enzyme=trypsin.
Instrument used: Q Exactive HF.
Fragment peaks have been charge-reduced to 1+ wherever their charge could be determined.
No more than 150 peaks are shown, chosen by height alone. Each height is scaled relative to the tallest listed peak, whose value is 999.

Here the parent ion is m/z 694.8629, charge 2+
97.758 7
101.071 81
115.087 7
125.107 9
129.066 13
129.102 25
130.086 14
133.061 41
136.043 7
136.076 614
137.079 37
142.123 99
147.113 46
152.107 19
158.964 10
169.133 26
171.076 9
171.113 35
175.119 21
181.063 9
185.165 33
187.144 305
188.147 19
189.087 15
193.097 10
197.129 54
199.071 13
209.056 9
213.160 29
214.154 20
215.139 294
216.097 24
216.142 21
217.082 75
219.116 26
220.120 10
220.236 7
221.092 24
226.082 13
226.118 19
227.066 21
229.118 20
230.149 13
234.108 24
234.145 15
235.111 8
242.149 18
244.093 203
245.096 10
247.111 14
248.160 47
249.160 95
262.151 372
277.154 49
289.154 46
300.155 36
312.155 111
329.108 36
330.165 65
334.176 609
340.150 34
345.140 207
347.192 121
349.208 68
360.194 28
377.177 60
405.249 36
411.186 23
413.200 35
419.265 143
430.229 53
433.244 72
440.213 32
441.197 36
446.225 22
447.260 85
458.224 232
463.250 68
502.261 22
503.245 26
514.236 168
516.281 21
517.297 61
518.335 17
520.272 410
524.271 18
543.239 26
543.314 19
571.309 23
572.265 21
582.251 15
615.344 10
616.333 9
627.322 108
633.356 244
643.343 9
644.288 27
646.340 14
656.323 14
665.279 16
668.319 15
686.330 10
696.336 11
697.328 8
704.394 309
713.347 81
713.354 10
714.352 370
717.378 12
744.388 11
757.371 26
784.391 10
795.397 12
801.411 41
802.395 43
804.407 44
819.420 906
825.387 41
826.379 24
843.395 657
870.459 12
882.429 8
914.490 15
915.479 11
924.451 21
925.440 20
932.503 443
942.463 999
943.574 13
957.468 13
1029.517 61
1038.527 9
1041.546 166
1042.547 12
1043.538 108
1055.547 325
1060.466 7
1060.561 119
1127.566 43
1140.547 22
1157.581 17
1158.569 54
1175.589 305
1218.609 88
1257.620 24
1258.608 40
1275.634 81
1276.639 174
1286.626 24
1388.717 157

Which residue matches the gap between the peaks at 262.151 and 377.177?
The distance between the peaks is 115.026, which fits the residue mass of aspartate (D), 115.027.

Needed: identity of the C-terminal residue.
Residue: arginine (R).

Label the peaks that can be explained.
| m/z | ion |
|---|---|
| 175.119 | y1 |
| 262.151 | y2 |
| 377.177 | y3 |
| 514.236 | y4 |
| 627.322 | y5 |
| 714.352 | y6 |
| 843.395 | y7 |
| 942.463 | y8 |
| 1055.547 | y9 |
| 1218.609 | y10 |
| 1275.634 | y11 |
| 171.113 | b2 |
| 334.176 | b3 |
| 447.260 | b4 |
| 1127.566 | b10 |
| 697.328 | y6-NH3 |
| 825.387 | y7-H2O |
| 413.200 | y7-H2O²⁺ |
| 924.451 | y8-H2O |
| 925.440 | y8-NH3 |
| 1038.527 | y9-NH3 |
| 1257.620 | y11-H2O |
| 1258.608 | y11-NH3 |
| 744.388 | b7-H2O |
| 419.265 | a4 |
| 1388.717 | precursor |
| 185.165 | int IV-CO |
| 189.087 | int ES-CO |
| 193.097 | int GY-CO |
| 199.071 | int ES-H2O |
| 213.160 | int IV |
| 217.082 | int ES |
| 221.092 | int GY |
| 229.118 | int VE |
| 249.160 | int YI-CO |
| 277.154 | int YI |
| 312.155 | int ESI-H2O |
| 330.165 | int ESI |
| 433.244 | int GYIV |
| 136.076 | immonium Y |
| 137.079 | immonium Y 13C |

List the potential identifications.
1. LGYIVESIHDSR (99%)

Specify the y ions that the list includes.
y1, y2, y3, y4, y5, y6, y7, y8, y9, y10 and y11.

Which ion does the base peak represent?
It is y8 at m/z 942.463: the last 8 residues (VESIHDSR), charge 1+.

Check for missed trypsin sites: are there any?
None.